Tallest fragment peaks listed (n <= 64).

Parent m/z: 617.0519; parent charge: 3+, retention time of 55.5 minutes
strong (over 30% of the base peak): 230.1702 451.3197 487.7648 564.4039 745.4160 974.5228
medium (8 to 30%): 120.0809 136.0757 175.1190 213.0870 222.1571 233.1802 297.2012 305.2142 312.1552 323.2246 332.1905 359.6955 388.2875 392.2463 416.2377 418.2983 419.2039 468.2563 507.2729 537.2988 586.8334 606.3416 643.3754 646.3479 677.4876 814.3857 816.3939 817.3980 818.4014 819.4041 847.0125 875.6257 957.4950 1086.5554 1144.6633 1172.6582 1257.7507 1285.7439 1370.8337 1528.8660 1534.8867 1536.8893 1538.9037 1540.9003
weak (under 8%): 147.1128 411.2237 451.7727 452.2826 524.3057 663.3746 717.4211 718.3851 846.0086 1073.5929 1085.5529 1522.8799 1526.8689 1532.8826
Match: [TMTpro]-SDRVPDVVLIK[TMTpro]
Posterior probability: 99%
Mods: a TMTpro tag on the N-terminus and a TMTpro tag on K11; Elemental formula: C71[13C]14H147N17[15N]4O23; Calculated monoisotopic mass: 1848.1330 Da; Error: +0.5 ppm; Explained intensity: 59%; Bonds covered: 8 of 10; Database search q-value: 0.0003; Order taken from the database: V4-D6
Fragment matches: 451.3197 y1, 564.4039 y2, 677.4876 y3, 875.6257 y5, 392.2463 b1, 507.2729 b2, 663.3746 b3, 332.1905 b3^2, 974.5228 b6, 487.7648 b6^2, 1073.5929 b7, 537.2988 b7^2, 1172.6582 b8, 586.8334 b8^2, 1285.7439 b9, 643.3754 b9^2, 646.3479 b3-NH3, 745.4160 b4-NH3, 957.4950 b6-NH3, 1144.6633 a8, 1257.7507 a9, 213.0870 internal-PD, 312.1552 internal-VPD, 411.2237 internal-VPDV, 468.2563 internal-DRVP, 524.3057 internal-PDVVL, 305.2142 cleaved tag

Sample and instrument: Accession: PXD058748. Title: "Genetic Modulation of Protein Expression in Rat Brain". The sample derives from Rattus norvegicus. The sample: material: whole brain. Proteins were subjected to digestion with trypsin. Run on Orbitrap Fusion, fragmented with HCD.